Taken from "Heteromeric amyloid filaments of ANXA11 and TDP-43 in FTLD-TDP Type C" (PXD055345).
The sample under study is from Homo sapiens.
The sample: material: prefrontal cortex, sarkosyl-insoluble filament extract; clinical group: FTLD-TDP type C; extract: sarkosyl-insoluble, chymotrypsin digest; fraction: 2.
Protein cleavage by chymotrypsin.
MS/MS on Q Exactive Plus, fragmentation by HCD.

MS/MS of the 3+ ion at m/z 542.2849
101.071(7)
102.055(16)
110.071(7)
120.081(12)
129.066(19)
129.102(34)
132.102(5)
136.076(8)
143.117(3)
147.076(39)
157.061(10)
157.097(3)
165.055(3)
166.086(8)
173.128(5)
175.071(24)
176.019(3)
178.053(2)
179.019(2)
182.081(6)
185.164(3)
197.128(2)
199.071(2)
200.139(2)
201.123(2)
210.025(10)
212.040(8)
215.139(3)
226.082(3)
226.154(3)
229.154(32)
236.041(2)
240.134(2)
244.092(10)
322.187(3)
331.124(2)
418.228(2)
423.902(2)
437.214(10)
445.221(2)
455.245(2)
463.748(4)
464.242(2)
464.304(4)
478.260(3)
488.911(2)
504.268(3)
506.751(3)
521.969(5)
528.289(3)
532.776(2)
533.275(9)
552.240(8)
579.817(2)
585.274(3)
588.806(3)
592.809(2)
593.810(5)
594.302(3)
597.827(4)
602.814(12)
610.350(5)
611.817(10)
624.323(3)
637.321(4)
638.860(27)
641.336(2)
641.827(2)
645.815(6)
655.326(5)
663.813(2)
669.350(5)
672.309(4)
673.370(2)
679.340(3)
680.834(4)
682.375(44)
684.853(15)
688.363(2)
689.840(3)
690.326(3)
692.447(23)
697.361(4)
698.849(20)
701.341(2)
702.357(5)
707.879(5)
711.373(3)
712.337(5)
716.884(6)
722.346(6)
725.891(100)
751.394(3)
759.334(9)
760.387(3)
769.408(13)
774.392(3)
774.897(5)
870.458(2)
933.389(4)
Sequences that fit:
1. SSSSGGRGGAEPRPLPL 0.99
Formula: C67H113N23O24 | Precursor error: -0.0 ppm | Explained intensity: 53% | Backbone bonds with an ion: 8 of 16 | From protein: sn-1-specific diacylglycerol lipase ABHD11 (ABHD11, Q8NFV4)
Annotated peaks: {"132.102": "y1", "229.154": "y2", "692.447": "y6", "610.350": "y12++", "638.860": "y13++", "682.375": "y14++", "725.891": "y15++", "769.408": "y16++", "175.071": "b2", "698.849": "b15++", "673.370": "y14-H2O++", "716.884": "y15-H2O++", "157.061": "b2-H2O", "244.092": "b3-H2O", "331.124": "b4-H2O", "689.840": "b15-H2O++", "147.076": "a2", "101.071": "GA-CO internal", "129.066": "GA internal", "102.055": "E immonium"}